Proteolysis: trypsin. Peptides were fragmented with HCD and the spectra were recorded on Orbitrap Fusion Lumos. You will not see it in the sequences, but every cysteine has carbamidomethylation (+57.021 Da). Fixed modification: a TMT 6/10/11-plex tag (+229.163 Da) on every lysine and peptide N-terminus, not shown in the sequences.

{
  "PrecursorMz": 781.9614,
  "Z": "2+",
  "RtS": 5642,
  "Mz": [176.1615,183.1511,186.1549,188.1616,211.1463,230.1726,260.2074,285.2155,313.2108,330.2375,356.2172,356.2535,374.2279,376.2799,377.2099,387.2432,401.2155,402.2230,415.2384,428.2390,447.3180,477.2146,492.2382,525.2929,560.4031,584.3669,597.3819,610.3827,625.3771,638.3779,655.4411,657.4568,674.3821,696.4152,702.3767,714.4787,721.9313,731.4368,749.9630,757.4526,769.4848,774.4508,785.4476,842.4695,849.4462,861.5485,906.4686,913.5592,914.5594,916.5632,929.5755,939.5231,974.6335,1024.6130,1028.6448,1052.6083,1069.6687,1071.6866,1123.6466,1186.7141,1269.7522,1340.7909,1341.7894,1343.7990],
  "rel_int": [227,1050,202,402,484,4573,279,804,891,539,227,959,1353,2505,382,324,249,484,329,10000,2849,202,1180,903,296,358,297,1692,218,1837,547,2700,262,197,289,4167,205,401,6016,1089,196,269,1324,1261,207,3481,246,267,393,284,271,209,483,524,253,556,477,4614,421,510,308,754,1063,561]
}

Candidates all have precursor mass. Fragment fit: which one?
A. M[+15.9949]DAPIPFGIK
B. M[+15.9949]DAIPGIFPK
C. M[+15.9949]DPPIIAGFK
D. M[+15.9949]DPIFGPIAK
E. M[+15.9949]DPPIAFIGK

D, i.e. M[+15.9949]DPIFGPIAK. Count the b and y ions that match: 5 for A, 5 for B, 6 for C, 14 for D and 6 for E.

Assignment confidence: confident, 99%
Labelled peaks:
* 428.2390 = b2-CH4SO
* 749.9630 = prec-CH4SO(2+)
* 1071.6866 = y8
* 230.1726 = tag ion
* 714.4787 = y5
* 861.5485 = y6
* 447.3180 = y2
* 657.4568 = y4
* 376.2799 = y1
* 638.3779 = b4-CH4SO
* 785.4476 = b5-CH4SO
* 842.4695 = b6-CH4SO
* 492.2382 = b2
* 525.2929 = b3-CH4SO
* 1052.6083 = b8-CH4SO
* 1186.7141 = y9
* 974.6335 = y7
* 1123.6466 = b9-CH4SO
* 377.2099 = b1
* 415.2384 = int. PIFG
* 560.4031 = y3
* 702.3767 = b4
* 674.3821 = a4
* 906.4686 = b6
* 625.3771 = int. PIFGPI
* 939.5231 = b7-CH4SO
* 849.4462 = b5